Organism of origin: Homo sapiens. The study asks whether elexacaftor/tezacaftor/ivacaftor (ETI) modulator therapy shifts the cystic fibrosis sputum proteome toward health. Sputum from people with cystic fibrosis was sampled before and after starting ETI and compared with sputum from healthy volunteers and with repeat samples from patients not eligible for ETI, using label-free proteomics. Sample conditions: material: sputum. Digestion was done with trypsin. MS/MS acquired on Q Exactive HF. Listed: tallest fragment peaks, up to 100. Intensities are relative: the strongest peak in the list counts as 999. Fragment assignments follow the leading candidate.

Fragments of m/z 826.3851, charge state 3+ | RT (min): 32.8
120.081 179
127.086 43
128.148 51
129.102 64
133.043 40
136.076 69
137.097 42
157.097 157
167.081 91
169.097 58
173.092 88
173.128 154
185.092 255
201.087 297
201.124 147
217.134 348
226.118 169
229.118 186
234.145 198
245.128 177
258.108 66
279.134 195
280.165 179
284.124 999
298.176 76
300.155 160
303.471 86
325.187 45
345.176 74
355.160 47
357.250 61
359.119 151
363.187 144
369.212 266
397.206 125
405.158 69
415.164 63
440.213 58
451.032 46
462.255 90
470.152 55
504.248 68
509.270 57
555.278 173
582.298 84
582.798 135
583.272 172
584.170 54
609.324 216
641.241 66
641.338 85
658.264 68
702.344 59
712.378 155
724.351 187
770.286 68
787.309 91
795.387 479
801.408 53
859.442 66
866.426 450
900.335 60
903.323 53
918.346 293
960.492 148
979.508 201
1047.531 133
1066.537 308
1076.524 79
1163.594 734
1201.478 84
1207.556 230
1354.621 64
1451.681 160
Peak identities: 234.145 y2+ | 363.187 y3+ | 462.255 y4+ | 609.324 y5+ | 724.351 y6+ | 795.387 y7+ | 866.426 y8+ | 979.508 y9+ | 1066.537 y10+ | 1163.594 y11+ | 582.298 y11++ | 201.087 b2+ | 300.155 b3+ | 658.264 b6+ | 787.309 b7+ | 918.346 b8+ | 129.102 y1-H2O+ | 345.176 y3-H2O+ | 641.241 b6-NH3+ | 770.286 b7-NH3+ | 900.335 b8-H2O+ | 173.092 a2+ | 157.097 internal PS-CO | 167.081 internal PS-H2O | 169.097 internal PA | 173.128 internal SL-CO | 185.092 internal PS | 201.124 internal SL | 229.118 internal EV | 258.108 internal AAD | 280.165 internal LPS-H2O | 284.124 internal PAD | 298.176 internal LPS | 359.119 internal END | 369.212 internal PSLA | 397.206 internal PADL | 415.164 internal MPAD | 555.278 internal PSLAAD | 120.081 immonium F
Sequences that fit:
* AEVENDEMPADLPSLAADFVESK - 99%
Modified residues: none
Elemental formula: C106H165N25O41S
Theoretical neutral mass: 2476.1316 Da
Error: +0.8 ppm
From protein: Albumin (ALB, P02768)
Residues: 315-337
Species: Homo sapiens